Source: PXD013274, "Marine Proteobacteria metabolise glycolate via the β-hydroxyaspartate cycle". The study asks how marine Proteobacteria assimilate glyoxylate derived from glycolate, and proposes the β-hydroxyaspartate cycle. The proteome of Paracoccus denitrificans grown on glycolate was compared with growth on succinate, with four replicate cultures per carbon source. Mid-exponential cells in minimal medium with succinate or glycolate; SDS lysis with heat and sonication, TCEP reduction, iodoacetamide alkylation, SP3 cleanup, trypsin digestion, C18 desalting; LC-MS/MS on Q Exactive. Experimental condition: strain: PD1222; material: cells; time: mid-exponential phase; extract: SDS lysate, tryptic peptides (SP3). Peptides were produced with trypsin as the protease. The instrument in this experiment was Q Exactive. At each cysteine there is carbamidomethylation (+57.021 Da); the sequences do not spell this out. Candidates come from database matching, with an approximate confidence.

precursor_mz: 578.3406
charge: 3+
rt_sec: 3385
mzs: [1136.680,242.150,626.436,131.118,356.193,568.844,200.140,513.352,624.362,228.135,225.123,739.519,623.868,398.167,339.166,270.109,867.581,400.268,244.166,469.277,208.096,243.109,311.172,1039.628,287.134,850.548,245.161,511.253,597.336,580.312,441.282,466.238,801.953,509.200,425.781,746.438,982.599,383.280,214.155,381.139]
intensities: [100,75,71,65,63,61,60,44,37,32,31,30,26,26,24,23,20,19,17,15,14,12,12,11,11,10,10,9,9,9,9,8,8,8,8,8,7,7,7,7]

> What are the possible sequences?
LQNIQPGDQIILRPK - 99%

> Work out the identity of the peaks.
244.166  y2 +PK
400.268  y3 +R
513.352  y4 +L
626.436  y5 +I
739.519  y6 +I
867.581  y7 +Q
982.599  y8 +D
1039.628  y9 +G
1136.680  y10 +P
568.844  y10^2+
746.438  y13^2+ +NIQ
242.150  b2 +LQ
356.193  b3 +N
469.277  b4 +I
597.336  b5 +Q
850.548  y7-NH3
425.781  y7-NH3^2+
623.868  y11-H2O^2+
624.362  y11-NH3^2+
801.953  y14-NH3^2+
225.123  b2-NH3
339.166  b3-NH3
580.312  b5-NH3
214.155  a2
441.282  a4
200.140  int NI-CO
228.135  int NI
243.109  int QN
270.109  int PGD
398.167  int QPGD
511.253  int PGDQI

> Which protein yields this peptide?
ferredoxin--NADP(+) reductase (Pden_0658, A1AZS6), residues 95 to 109.

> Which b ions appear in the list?
b2, b3, b4 and b5.